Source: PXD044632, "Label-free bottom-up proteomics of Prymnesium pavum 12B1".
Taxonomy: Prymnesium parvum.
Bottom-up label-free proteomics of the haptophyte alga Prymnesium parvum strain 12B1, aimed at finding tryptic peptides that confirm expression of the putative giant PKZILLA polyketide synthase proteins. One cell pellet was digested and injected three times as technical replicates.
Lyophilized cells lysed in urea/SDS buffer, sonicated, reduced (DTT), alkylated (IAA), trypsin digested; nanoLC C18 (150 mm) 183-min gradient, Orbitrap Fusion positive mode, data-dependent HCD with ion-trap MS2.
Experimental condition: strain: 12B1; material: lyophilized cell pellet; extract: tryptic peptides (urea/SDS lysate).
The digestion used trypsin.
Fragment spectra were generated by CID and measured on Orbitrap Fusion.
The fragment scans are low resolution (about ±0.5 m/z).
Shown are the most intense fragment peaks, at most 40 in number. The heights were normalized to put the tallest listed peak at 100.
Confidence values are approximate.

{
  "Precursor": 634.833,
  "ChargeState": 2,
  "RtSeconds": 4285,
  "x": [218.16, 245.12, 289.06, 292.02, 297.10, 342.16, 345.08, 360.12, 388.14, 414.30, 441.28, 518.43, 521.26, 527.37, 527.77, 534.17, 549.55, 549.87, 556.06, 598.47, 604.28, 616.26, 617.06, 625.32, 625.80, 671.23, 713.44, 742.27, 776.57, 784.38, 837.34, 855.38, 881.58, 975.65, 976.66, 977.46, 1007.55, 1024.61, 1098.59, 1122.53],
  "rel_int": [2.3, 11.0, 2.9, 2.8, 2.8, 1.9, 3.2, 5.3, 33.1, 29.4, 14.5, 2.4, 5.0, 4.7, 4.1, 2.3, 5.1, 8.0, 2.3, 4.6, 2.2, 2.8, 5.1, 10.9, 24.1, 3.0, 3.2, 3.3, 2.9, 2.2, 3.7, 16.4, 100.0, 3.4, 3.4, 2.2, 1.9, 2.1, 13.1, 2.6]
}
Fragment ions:
y4	414.30
y5	527.37
y6	598.47
y7	713.44
y8	784.38
y9	881.58
y9^2+	441.28
y10^2+	521.26
y11	1098.59
y11^2+	549.87
b4	388.14
b7	671.23
b8	742.27
b9	855.38
b12	1122.53
y10-NH3	1024.61
b9-H2O	837.34
a4	360.12
prec-H2O^2+	625.80
Ranked matches:
- AVGC[+57.0215]PADALPGLK (99%)
PTMs: carbamidomethylation on C4
Elemental formula: C55H93N15O17S
Calculated monoisotopic mass: 1267.6595 Da
Matched intensity: 78%
Cleavages seen: 9 of 12
Protein: Thioredoxin-like fold domain-containing protein (AB1Y20_015803, A0AB34JYT0)
Residues: 64-76
Measured neutral mass: 1267.651 Da